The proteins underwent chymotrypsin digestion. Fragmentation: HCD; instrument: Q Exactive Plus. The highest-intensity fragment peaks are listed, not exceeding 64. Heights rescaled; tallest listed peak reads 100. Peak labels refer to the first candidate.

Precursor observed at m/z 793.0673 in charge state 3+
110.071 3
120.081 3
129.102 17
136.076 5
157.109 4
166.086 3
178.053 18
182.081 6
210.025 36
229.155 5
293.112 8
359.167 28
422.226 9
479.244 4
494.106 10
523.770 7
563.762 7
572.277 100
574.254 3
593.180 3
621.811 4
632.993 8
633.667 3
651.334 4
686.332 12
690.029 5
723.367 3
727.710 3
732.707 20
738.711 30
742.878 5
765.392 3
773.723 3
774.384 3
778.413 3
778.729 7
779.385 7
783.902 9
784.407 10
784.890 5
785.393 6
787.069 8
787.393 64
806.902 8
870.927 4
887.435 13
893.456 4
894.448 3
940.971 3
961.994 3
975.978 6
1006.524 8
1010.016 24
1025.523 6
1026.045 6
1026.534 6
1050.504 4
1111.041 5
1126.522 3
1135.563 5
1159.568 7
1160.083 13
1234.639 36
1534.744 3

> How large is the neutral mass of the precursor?
(m/z − 1.00728) × 3 = 2376.180 Da.

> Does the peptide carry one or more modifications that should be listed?
No reportable modification.

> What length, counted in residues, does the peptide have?
20 amino acid residues.

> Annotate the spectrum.
y1 +Y (182.08), y6 (765.39), y7 +Q (893.46), y8 +L (1006.52), y9 +E (1135.56), y10 +V (1234.64), y13 +NAD (1534.74), y17++ (1010.02), y19++ +SD (1111.04), b3 +RSD (359.17), b5 +SQ (574.25), b7++ +LR (422.23), b8++ +N (479.24), b10++ +AD (572.28), b11++ +V (621.81), b12++ +E (686.33), b13++ +L (742.88), b14++ +Q (806.90), b15++ +Q (870.93), y2-H2O (293.11), b10-NH3 (1126.52), b10-NH3++ (563.76), b17-NH3++ (975.98), b18-NH3++ (1025.52), precursor-H2O+++ (787.07), precursor-NH3+++ (787.39), imm(Y) (136.08)

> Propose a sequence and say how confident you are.
1) RSDSQLRNADVELQQRAVEY: 99%

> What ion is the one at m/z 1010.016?
The signal at m/z 1010.016 is annotated y17++: the last 17 residues (SQLRNADVELQQRAVEY), charge 2+.

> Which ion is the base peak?
The signal at m/z 572.277 is annotated b10++: the first 10 residues (RSDSQLRNAD), charge 2+.